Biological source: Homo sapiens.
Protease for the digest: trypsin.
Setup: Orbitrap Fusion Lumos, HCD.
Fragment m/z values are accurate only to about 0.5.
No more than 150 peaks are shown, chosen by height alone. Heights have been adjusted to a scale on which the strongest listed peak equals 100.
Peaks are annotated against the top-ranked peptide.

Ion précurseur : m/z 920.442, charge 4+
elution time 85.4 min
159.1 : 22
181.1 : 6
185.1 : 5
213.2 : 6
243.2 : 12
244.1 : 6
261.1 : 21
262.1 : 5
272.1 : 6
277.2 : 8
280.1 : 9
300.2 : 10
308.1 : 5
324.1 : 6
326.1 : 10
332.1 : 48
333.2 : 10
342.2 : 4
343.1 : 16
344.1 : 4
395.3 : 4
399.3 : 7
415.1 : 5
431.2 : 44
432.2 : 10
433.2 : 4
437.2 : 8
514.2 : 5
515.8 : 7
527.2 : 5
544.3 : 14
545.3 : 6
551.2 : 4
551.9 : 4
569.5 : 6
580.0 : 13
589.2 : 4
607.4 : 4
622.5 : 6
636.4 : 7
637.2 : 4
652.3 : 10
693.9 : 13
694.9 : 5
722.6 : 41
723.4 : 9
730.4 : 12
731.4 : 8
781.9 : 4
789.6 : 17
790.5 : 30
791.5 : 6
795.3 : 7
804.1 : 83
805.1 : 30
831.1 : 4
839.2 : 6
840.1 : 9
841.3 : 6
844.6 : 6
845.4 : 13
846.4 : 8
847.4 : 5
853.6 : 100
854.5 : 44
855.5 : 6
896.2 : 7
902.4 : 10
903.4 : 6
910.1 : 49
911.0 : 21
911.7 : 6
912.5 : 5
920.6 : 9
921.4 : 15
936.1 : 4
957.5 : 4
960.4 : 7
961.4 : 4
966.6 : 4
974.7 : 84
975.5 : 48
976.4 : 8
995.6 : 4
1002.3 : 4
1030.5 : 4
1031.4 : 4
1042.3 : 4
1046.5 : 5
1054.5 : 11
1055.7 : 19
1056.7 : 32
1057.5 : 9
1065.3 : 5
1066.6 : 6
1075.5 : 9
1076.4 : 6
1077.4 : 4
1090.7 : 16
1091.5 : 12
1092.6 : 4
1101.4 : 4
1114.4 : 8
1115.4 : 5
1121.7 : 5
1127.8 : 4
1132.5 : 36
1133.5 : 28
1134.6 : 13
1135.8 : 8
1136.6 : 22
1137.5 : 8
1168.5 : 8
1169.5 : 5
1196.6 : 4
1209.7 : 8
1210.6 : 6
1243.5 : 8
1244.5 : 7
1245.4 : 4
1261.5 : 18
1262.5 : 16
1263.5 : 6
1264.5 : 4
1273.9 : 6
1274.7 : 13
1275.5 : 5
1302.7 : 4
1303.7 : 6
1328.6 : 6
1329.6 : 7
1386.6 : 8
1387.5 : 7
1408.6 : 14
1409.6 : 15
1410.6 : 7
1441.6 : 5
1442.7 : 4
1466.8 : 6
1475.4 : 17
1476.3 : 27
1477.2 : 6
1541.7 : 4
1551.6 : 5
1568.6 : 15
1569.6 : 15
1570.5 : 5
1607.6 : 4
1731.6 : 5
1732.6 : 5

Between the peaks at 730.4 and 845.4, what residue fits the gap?
A difference of 115.0 is observed; it matches aspartate (D), residue mass 115.0.

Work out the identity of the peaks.
W immonium (159.1), y2-H2O (243.2), y2 (261.1), b2-NH3 (326.1), y3 (332.1), b2 (343.1), y4 (431.2), y4 13C (432.2), y5 (544.3), y5 13C (545.3), b11 2+ (580.0), b5 (652.3), b13 2+ (693.9), b14 2+ (722.6), y6 (730.4), b15 2+ (804.1), y7 (845.4), y7 13C (846.4), b16 2+ (853.6), b7 (902.4), b7 13C (903.4), b17 2+ (910.1), b18 2+ or y8 (974.7), b9 (1030.5), y9 (1075.5), y9 13C (1076.4), b10 (1101.4), y10 (1132.5), y10 13C (1133.5), b21 2+ (1209.7), y11 (1261.5), y11 13C (1262.5), b23 2+ (1302.7), b13 (1386.6), b13 13C (1387.5), y12 (1408.6), b26 2+ (1475.4), y13 (1568.6), y13 13C (1569.6), y14 (1731.6), y14 13C (1732.6)

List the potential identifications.
1) WRPPDHIGAAGLDGYVLEYC(+57.02)FEGTEDWIVANK: 99%

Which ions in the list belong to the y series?
y2, y3, y4, y5, y6, y7, y9, y10, y11, y12, y13 and y14.

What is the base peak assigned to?
m/z 853.6 is identified as b16 2+, representing the first 16 residues (WRPPDHIGAAGLDGYV), charge 2+.